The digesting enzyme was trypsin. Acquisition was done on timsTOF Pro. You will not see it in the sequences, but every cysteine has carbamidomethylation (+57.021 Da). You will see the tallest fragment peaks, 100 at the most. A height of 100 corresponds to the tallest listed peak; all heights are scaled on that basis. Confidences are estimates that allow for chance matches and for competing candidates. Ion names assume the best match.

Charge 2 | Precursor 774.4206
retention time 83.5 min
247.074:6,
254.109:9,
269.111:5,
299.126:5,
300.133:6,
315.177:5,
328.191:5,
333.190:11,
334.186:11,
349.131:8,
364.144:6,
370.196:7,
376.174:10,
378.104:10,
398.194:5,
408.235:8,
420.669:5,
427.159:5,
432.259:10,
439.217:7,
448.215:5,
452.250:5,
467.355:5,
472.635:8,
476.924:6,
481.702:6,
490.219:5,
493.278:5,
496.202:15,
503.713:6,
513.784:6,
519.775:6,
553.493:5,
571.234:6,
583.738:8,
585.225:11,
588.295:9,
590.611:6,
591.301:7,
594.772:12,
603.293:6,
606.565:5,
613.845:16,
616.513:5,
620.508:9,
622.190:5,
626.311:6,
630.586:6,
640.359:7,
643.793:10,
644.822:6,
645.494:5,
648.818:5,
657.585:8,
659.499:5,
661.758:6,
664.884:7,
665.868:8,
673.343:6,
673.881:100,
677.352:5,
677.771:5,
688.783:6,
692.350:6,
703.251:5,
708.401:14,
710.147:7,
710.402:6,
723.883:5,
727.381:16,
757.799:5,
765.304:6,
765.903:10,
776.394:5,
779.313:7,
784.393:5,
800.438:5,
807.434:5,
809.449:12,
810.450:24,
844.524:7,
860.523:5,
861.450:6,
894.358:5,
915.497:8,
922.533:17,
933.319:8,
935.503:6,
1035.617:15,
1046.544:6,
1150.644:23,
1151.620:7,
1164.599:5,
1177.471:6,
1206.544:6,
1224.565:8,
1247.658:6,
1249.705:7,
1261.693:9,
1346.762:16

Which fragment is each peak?
333.190: y2 | 432.259: y3 | 708.401: y5 | 809.449: y6 | 922.533: y7 | 1035.617: y8 | 1150.644: y9 | 1249.705: y10 | 1346.762: y11 | 673.881: y11 2+ | 626.311: b6 | 315.177: y2-H2O | 664.884: y11-H2O 2+ | 496.202: b5-NH3 | 765.903: prec-NH3 2+

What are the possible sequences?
{"SNPVDILTYIVWK": "high, 99%"}

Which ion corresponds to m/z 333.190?
m/z 333.190 is due to y2, that is, the last 2 residues (WK), charge 1+.

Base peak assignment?
That's y11 2+ at m/z 673.881, in other words the last 11 residues (PVDILTYIVWK), charge 2+.

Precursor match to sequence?
Theoretical m/z 774.4270; mass error -8.3 ppm.

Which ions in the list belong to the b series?
b6.